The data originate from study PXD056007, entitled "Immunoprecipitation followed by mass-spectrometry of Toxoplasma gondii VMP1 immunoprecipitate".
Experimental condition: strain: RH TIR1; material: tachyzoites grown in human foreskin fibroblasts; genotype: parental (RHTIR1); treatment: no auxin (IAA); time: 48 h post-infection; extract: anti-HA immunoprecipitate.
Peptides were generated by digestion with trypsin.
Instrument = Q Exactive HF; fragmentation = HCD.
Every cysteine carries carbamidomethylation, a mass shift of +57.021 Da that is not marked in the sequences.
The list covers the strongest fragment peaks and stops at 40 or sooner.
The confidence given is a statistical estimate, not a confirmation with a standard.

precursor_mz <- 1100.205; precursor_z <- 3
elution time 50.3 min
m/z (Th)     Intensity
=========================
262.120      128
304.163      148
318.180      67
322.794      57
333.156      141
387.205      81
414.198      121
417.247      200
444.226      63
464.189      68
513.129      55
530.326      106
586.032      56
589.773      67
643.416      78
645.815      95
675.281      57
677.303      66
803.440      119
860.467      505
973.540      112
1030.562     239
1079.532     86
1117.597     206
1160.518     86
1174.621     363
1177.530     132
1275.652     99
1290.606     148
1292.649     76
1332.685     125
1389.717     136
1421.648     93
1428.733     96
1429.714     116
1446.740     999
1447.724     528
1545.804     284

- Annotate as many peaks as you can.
  304.163 is y2; 417.247 is y3; 530.326 is y4; 643.416 is y5; 803.440 is y6; 860.467 is y7; 973.540 is y8; 1030.562 is y9; 1117.597 is y10; 1174.621 is y11; 1275.652 is y12; 1332.685 is y13; 1389.717 is y14; 1446.740 is y15; 1545.804 is y16; 414.198 is b4; 675.281 is b6; 1177.530 is b11; 1290.606 is b12; 1421.648 is b13; 1428.733 is y15-H2O; 1429.714 is y15-NH3; 1160.518 is b11-NH3; 262.120 is int(FN); 318.180 is int(GFL); 333.156 is int(QGF); 387.205 is int(CLL); 444.226 is int(LGCL)

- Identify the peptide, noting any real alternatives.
  LADNCTGLQGFLMFNAVGGGTGSGLGCLLLER, 0.99

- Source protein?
  Tubulin alpha chain (P10873), residues 125 to 156.

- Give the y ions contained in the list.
  y2, y3, y4, y5, y6, y7, y8, y9, y10, y11, y12, y13, y14, y15 and y16.

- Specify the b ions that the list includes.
  b4, b6, b11, b12 and b13.

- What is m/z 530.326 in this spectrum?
  That's y4 at m/z 530.326, in other words the last 4 residues (LLER), charge 1+.